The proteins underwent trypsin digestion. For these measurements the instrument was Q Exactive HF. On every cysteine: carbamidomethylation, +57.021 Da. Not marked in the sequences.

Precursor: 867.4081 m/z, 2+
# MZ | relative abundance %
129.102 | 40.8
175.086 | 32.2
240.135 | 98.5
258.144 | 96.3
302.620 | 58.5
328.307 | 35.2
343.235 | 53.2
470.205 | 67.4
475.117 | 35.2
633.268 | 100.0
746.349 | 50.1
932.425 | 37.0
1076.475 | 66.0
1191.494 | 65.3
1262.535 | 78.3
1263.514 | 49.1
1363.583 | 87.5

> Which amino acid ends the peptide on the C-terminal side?
Lysine, i.e. K.

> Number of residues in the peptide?
A total of 16 residues.

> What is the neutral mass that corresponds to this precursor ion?
1732.802 Da, from (m/z − 1.00728) × 2.

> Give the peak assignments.
470.205: y3 | 633.268: y4 | 746.349: y5 | 932.425: y7 | 1076.475: y9 | 1191.494: y10 | 1262.535: y11 | 1363.583: y12 | 258.144: b3 | 129.102: y1-H2O | 240.135: b3-H2O

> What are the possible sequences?
LGSITADGSADIYCYK [confident, 99%]

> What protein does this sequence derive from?
Ubiquitin carboxyl-terminal hydrolase (ASPBRDRAFT_191639, A0A1L9UV15), residues 225 to 240.

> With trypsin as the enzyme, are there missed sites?
No.

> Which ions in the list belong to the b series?
b3.

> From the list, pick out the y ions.
y3, y4, y5, y7, y9, y10, y11 and y12.